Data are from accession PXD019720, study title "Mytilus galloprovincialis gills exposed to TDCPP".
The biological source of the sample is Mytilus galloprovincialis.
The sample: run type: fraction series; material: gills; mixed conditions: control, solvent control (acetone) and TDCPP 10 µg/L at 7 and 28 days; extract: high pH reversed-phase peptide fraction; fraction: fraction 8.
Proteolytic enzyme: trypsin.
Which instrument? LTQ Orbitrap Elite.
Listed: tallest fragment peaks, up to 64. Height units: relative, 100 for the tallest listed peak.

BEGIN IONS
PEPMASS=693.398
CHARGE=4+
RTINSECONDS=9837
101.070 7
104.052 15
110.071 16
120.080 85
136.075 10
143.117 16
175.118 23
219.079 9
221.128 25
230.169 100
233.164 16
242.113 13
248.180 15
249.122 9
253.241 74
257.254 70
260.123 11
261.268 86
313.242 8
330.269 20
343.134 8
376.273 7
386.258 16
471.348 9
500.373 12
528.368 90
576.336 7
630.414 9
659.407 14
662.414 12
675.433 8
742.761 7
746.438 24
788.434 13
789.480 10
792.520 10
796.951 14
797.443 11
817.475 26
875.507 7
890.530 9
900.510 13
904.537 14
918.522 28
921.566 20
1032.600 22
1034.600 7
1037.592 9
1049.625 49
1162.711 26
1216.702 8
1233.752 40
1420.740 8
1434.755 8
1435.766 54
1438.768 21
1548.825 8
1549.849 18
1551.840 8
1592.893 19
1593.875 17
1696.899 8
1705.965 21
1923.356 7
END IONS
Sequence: GLK[TMT6plex]MSATFIGNSTAIQEIFK[TMT6plex]R - low; or GLK[TMT6plex]MSATFIGNSTAIQELFK[TMT6plex]R - low
The sequence fits with Ile and with Leu.
Measured neutral mass: 2769.563 Da
Ion assignments (first sequence):
- 101.07: imm Q
- 104.05: imm M
- 120.08: imm F
- 143.12: a2
- 175.12: y1
- 219.08: int MS
- 221.13: int TF-CO
- 230.17: intact tag
- 242.11: int SAT-H2O
- 249.12: int TF
- 260.12: int SAT
- 471.35: int LK[TMT6plex]
- 500.37: a3
- 528.37: b3
- 576.34: int K[TMT6plex]MS
- 659.41: b4
- 662.41: y3-NH3
- 746.44: b5
- 788.43: y12-NH3 2+
- 789.48: a6
- 792.52: y4
- 796.95: y12 2+
- 817.48: b6
- 890.53: a7
- 900.51: b7-H2O
- 904.54: y5-NH3
- 918.52: b7
- 921.57: y5
- 1032.60: y6-NH3
- 1049.63: y6
- 1162.71: y7
- 1233.75: y8
- 1592.89: y12
- 1705.97: y13